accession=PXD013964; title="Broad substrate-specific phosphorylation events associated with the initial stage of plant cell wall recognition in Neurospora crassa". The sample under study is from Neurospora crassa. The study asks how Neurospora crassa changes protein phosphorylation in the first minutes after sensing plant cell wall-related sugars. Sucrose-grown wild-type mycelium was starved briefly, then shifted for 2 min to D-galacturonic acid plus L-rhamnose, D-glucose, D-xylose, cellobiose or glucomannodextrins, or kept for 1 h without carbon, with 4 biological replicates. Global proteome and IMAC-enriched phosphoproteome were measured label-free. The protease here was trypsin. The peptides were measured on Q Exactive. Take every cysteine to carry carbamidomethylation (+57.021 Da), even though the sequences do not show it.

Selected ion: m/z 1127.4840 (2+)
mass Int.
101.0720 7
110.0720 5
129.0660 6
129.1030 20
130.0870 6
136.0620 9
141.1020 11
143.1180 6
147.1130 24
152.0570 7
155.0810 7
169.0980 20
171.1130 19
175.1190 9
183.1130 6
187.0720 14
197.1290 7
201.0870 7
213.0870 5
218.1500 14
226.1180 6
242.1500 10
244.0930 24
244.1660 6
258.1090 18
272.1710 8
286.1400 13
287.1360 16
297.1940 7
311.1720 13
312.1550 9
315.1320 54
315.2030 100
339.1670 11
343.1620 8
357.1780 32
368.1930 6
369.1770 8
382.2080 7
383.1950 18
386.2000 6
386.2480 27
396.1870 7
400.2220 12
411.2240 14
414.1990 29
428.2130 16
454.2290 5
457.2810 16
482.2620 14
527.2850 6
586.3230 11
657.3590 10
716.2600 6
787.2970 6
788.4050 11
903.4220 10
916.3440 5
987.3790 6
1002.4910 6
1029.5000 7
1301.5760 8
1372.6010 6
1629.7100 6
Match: IGADAVGEAADS[Phospho]DVDMAEAAPAK 0.99
Bond coverage: 14 of 22
Source protein: Uncharacterized protein (NCU02236, Q7S443)
Protein's organism: Neurospora crassa
Marked peaks:
- 147.1130: y1
- 218.1500: y2
- 315.2030: y3
- 457.2810: y5
- 586.3230: y6
- 657.3590: y7
- 788.4050: y8
- 903.4220: y9
- 1002.4910: y10
- 171.1130: b2
- 242.1500: b3
- 357.1780: b4
- 428.2130: b5
- 527.2850: b6
- 129.1030: y1-H2O
- 130.0870: y1-NH3
- 297.1940: y3-H2O
- 1301.5760: y13-H3PO4
- 1372.6010: y14-H3PO4
- 1629.7100: y17-H3PO4
- 339.1670: b4-H2O
- 143.1180: a2
- 400.2220: a5
- 244.0930: GAD internal
- 258.1090: ADA internal
- 286.1400: DAV internal
- 311.1720: AAPA internal
- 315.1320: GADA internal
- 343.1620: DAVG internal
- 369.1770: EAAP internal